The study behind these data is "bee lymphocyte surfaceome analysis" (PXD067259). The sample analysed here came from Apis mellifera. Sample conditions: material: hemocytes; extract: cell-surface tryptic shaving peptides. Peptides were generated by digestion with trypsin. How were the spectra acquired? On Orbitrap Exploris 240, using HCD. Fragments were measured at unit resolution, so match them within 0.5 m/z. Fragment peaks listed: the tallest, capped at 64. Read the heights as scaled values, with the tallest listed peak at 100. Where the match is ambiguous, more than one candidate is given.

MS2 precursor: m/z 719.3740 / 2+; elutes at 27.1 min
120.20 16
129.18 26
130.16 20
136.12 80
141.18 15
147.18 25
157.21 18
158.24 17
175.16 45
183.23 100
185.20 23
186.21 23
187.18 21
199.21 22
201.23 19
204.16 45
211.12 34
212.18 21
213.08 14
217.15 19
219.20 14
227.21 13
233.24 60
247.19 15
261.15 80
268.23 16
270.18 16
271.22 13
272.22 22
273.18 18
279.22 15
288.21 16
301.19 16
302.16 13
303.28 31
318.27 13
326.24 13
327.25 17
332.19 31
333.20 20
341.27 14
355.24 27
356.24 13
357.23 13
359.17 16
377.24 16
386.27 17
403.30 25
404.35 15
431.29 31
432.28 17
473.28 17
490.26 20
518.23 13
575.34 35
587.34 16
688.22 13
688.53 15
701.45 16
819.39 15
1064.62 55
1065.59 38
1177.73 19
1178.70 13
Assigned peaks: 261.15 b2, 233.24 a2, 1064.62 y11, 204.16 y2, 1065.59 y11 iso1, 575.34 y6, 303.28 y3, 431.29 y4 or b4, 129.18 y1-18, 147.18 y1, 403.30 a4, 186.21 y2-18, 490.26 a5, 1177.73 y12, 688.53 y7, 819.39 y8, 1178.70 y12 iso1, 518.23 b5 or y5
Ranking:
* YPIGSTMIGSQVGK [0.99]
Monoisotopic mass: 1436.7334 Da | Error: +0.1 ppm | Backbone bonds with an ion: 8 of 13 | From protein: Prostaglandin reductase 1 (411378, A0A7M7TF77) | Protein positions: 57-70 | Protein's organism: Apis mellifera | Observed mass: 1436.733 Da